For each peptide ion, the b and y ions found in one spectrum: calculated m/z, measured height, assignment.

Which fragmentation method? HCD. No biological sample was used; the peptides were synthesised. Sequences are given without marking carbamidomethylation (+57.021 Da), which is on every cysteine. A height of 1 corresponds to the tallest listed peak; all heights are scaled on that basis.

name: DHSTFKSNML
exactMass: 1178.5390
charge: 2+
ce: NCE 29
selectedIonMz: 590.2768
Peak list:
132.1019 / 0.050 y1
253.0931 / 1.000 b2
263.1424 / 0.100 y2
340.1252 / 0.150 b3
402.1878 / 0.010 b7^2
441.1729 / 0.050 b4
459.2092 / 0.070 b8^2
524.7295 / 0.150 b9^2
532.7633 / 0.140 y9^2
588.2413 / 0.080 b5
592.3123 / 0.090 y5
716.3362 / 0.040 b6
739.3807 / 0.090 y6
803.3682 / 0.030 b7
840.4284 / 0.160 y7
917.4112 / 0.070 b8
927.4604 / 0.480 y8
1048.4517 / 0.030 b9

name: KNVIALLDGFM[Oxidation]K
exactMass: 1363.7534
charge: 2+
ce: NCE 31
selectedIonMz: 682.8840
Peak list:
147.1128 / 0.250 y1
243.1452 / 0.411 b2
294.1482 / 0.429 y2
342.2136 / 0.750 b3
441.2166 / 0.107 y3
455.2976 / 0.536 b4
462.7793 / 0.018 b9^2
498.2381 / 0.893 y4
526.3348 / 0.357 b5
613.2650 / 0.446 y5
639.4188 / 0.321 b6
726.3491 / 0.482 y6
752.5029 / 0.161 b7
839.4332 / 0.446 y7
867.5298 / 0.214 b8
910.4703 / 1.000 y8
924.5513 / 0.107 b9
1023.5543 / 0.696 y9
1071.6198 / 0.125 b10
1122.6228 / 0.339 y10
1218.6552 / 0.071 b11
1236.6656 / 0.375 y11

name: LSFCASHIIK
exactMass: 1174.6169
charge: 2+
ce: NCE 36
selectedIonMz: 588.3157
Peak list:
147.1128 / 0.480 y1
201.1234 / 0.370 b2
260.1969 / 0.270 y2
348.1918 / 0.030 b3
373.2809 / 0.170 y3
414.7234 / 0.280 y7^2
488.2577 / 0.190 y8^2
510.3398 / 0.200 y4
531.7737 / 0.120 y9^2
597.3719 / 0.350 y5
668.4090 / 0.730 y6
803.3505 / 0.310 b7
828.4396 / 1.000 y7
916.4346 / 0.170 b8
975.5081 / 0.350 y8
1062.5400 / 0.360 y9